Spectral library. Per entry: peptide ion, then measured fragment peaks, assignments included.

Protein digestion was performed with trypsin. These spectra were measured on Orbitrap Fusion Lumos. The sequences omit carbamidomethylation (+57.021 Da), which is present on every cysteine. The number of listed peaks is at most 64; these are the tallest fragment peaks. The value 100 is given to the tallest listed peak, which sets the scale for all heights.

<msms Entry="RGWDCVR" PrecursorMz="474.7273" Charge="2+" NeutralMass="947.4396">
<mz_array>110.071 112.086 115.086 116.016 116.070 120.080 129.102 130.086 133.043 134.169 136.075 140.080 141.065 147.112 157.108 158.092 159.076 162.258 169.109 175.119 178.211 187.144 197.103 215.138 248.159 257.161 260.196 328.160 328.224 331.198 342.211 418.210 434.215 438.251 443.249 453.709 457.249 458.240 498.207 515.235 549.245 584.253 647.273 658.234 675.264 729.302 735.325 746.339 774.338 792.343 889.394 889.409 931.417</mz_array>
<intensity_array>9 8 7 4 5 4 13 5 5 3 5 3 8 12 11 15 3 3 4 54 8 8 4 19 5 5 17 13 4 10 4 4 57 4 5 6 7 4 20 55 8 8 5 7 36 4 9 28 17 49 13 19 100</intensity_array>
<ion>"" "imm R-NH3" "" "" "" "" "" "" "imm C(cam)" "" "" "" "" "" "y(1)-H2O" "y(1)-NH3" "" "" "" "y(1)" "" "" "b(2)-NH3" "" "" "y(2)-NH3" "" "" "" "" "" "" "y(3)" "" "" "" "" "" "b(4)-NH3" "b(4)" "y(4)" "" "a(5)" "b(5)-NH3" "b(5)" "" "y(5)" "a(6)" "b(6)" "y(6)" "" "" ""</ion>
</msms>
Certainty: almost certain

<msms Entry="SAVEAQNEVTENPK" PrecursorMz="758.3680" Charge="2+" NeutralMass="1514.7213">
<mz_array>131.081 143.118 147.113 159.076 171.113 183.076 200.103 201.123 213.123 226.081 226.155 229.118 240.134 244.092 244.165 258.144 270.108 288.119 300.154 311.135 341.143 341.182 343.161 345.138 355.122 358.208 359.149 359.194 369.176 372.152 387.188 413.206 426.196 440.212 443.185 444.207 452.212 454.194 458.222 469.243 471.223 487.252 542.252 554.219 555.239 572.226 588.298 654.275 671.298 687.369 754.332 798.390 816.409 913.425 930.450 1040.501 1041.482 1058.508 1094.511 1112.522 1129.546 1240.571 1258.587 1357.653</mz_array>
<intensity_array>29 7 8 70 7 11 12 18 32 7 9 50 8 13 67 68 6 7 22 11 10 23 14 7 7 53 7 8 9 7 28 7 8 7 10 8 8 8 15 7 6 26 8 9 13 7 84 7 7 56 6 8 39 11 93 19 38 52 11 12 100 23 62 8</intensity_array>
<ion>"a(2)" "int AV-CO" "y(1)" "b(2)" "int AV" "" "int AQ" "int VT" "" "int NE-H2O" "y(2)-H2O" "int VE" "b(3)-H2O" "int NE" "y(2)" "b(3)" "" "" "int AVE" "" "int ENP" "y(3)-NH3" "int NEV" "int TEN" "" "y(3)" "" "a(4)" "b(4)-H2O" "int QNE" "b(4)" "" "" "b(5)-H2O" "int EAQN" "int NEVT" "" "" "b(5)" "y(4)-H2O" "" "y(4)" "" "" "" "" "y(5)" "" "" "y(6)" "" "y(7)-H2O" "y(7)" "y(8)-NH3" "y(8)" "y(9)-H2O" "y(9)-NH3" "y(9)" "" "y(10)-NH3" "y(10)" "y(11)-H2O" "y(11)" "y(12)"</ion>
</msms>
Certainty: almost certain

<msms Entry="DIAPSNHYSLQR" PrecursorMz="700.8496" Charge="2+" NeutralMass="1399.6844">
<mz_array>110.071 141.102 169.097 175.119 185.092 201.123 229.118 281.124 299.135 300.155 303.177 408.197 416.261 436.192 442.202 493.739 502.748 503.298 542.269 571.262 577.787 599.258 666.356 803.414 900.430 917.459 927.434 987.470 997.455 1004.487 1014.473 1015.470 1066.505 1083.540 1084.518 1101.541 1155.552 1172.578 1182.565 1285.655 1382.677 1399.685</mz_array>
<intensity_array>1 1 1 4 1 29 19 2 2 3 2 2 1 2 1 1 5 9 3 1 2 2 15 14 2 10 2 4 1 11 2 2 2 1 13 100 6 30 1 1 2 6</intensity_array>
<ion>"imm H" "int AP-CO" "int AP" "y(1)" "int PS" "a(2)" "b(2)" "int PSN-H2O" "int PSN" "b(3)" "y(2)" "" "y(3)" "int PSNH" "" "y(8)-H2O^2" "y(8)^2" "" "y(9)-H2O^2" "" "y(10)-H2O^2" "int PSNHY" "y(5)" "y(6)" "y(7)-NH3" "y(7)" "" "y(8)-NH3" "" "y(8)" "" "" "" "y(9)-H2O" "y(9)-NH3" "y(9)" "y(10)-NH3" "y(10)" "" "y(11)" "" ""</ion>
</msms>
Certainty: almost certain

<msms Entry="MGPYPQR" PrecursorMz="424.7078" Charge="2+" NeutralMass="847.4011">
<mz_array>104.053 116.053 120.081 127.086 129.102 136.076 144.047 155.081 161.074 175.119 189.069 200.619 219.149 226.118 233.128 243.145 244.093 244.129 261.123 261.156 286.121 286.151 290.150 303.178 313.161 318.144 340.197 360.225 366.176 382.219 383.203 391.161 400.230 421.188 474.265 546.265 563.293 585.300 603.309 643.320 660.345 700.343 717.367 727.352 750.377 1120.619</mz_array>
<intensity_array>20 2 8 10 3 6 1 10 4 13 5 2 5 6 31 2 1 2 7 4 6 2 3 3 2 3 2 1 2 2 15 2 100 1 2 2 33 1 4 1 36 5 52 3 4 1</intensity_array>
<ion>"imm M" "" "" "int GP-CO" "" "imm Y" "" "int GP" "a(2)" "y(1)" "b(2)" "" "" "int PQ" "int PY-CO" "" "" "" "int PY" "" "b(3)" "y(2)-NH3" "" "y(2)" "" "int GPY" "" "" "" "y(3)-H2O" "y(3)-NH3" "" "y(3)" "" "" "y(4)-NH3" "y(4)" "" "" "y(5)-NH3" "y(5)" "y(6)-NH3" "y(6)" "" "" ""</ion>
</msms>
Certainty: almost certain